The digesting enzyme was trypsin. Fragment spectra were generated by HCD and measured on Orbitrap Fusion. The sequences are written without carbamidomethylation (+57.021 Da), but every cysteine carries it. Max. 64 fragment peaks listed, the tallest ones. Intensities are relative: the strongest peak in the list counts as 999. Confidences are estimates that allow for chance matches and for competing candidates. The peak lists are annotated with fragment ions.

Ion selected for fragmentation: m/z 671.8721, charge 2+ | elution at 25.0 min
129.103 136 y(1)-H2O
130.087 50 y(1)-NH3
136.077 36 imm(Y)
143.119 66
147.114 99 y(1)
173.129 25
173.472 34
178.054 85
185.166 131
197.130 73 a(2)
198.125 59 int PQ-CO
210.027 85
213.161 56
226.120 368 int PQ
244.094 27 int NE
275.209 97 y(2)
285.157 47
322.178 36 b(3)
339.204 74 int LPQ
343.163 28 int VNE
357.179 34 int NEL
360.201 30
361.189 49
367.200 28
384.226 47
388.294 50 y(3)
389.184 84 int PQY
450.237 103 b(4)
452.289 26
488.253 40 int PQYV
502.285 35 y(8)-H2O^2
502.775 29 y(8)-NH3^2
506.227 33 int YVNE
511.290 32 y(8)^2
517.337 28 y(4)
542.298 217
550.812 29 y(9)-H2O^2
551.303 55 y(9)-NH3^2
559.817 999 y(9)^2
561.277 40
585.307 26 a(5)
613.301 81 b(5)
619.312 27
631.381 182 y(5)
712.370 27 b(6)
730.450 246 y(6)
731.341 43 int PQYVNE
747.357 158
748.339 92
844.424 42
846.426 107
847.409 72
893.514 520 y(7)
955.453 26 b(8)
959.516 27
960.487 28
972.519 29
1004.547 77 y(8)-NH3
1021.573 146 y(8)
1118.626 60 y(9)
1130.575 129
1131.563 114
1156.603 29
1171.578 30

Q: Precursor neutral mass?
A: Take the m/z, subtract 1.00728, multiply what remains by 2, and you get 1341.730 Da.

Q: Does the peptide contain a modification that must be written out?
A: Yes. To report: cyclisation to pyroglutamate on the N-terminus.

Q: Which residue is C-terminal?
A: Residue: lysine (K).

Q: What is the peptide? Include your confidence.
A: (pyro)-QLPQYVNELKK, 0.99
Another precursor seems to contribute: VIGNLVWSNQGR, charge 2, m/z 671.87; its peaks: b(2) 213.161, y(3) 360.201, b(4) 384.226, y(5) 561.277, y(6) 747.357, y(7) 846.426, y(8) 959.516, y(10) 1130.575